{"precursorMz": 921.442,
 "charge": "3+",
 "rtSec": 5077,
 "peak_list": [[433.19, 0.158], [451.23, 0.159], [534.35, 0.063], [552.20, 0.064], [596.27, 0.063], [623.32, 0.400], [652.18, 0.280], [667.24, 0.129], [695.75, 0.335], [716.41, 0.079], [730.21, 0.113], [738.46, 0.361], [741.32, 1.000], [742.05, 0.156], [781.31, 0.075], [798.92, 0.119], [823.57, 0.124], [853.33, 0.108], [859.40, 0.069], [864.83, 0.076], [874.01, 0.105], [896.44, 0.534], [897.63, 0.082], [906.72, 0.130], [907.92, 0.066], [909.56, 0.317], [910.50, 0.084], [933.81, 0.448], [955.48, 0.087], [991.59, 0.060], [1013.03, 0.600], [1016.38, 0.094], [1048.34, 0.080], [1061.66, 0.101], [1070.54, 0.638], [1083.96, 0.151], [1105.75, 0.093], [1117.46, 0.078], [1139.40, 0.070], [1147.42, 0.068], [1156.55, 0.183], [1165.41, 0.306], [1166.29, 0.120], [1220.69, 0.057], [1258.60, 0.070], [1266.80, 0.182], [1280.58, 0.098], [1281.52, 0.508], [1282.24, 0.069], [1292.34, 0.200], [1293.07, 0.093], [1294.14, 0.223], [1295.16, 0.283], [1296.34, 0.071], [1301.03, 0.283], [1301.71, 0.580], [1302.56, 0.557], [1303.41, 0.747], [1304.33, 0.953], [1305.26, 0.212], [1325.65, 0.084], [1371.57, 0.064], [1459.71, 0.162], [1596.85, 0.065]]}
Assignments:
451.23 → y1
552.20 → y2
623.32 → y3
738.46 → y4
853.33 → y5
1016.38 → y6
1117.46 → y7
1596.85 → y11
798.92 → y11++
933.81 → y14++
991.59 → y15++
1048.34 → y16++
1083.96 → y17++
1165.41 → y18++
433.19 → b1
596.27 → b2
667.24 → b3
781.31 → b4
896.44 → b5
823.57 → b12++
874.01 → b13++
955.48 → b14++
1013.03 → b15++
1070.54 → b16++
1105.75 → b17++
864.83 → b13-H2O++
1061.66 → b16-H2O++
1147.42 → b18-H2O++
652.18 → b9++ or y8++
730.21 → b11++ or y10++
1156.55 → b18++ or y18-H2O++
1303.41 → y8 or b9
1459.71 → y10 or b11
897.63 → b5 iso1
Possible sequences: {"[TMTpro]-QYANDNGVDGVWTYDDATK[TMTpro] plus a sodium ion in place of a proton (+21.982 Da), site not determined": "90%"}
Protein: Immunoglobulin G-binding protein G (spg, P06654); Location: 328-346; Organism: Streptococcus sp.; Measured neutral mass: 2761.304 Da

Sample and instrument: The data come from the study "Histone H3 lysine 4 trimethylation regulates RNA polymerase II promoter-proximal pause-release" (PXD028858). Species of origin: Mus musculus. Sample conditions: strain: E14 embryonic stem cells, DPY30-mAID; material: cells; extract: immunoprecipitate; mixed conditions: vehicle (DMSO) 0 h and auxin 8 h; anti-RNA polymerase II and IgG control pull-downs. enzyme=trypsin. The instrument was Orbitrap Fusion Lumos, and the fragmentation method was CID. Fragments were measured at unit resolution, so match them within 0.5 m/z.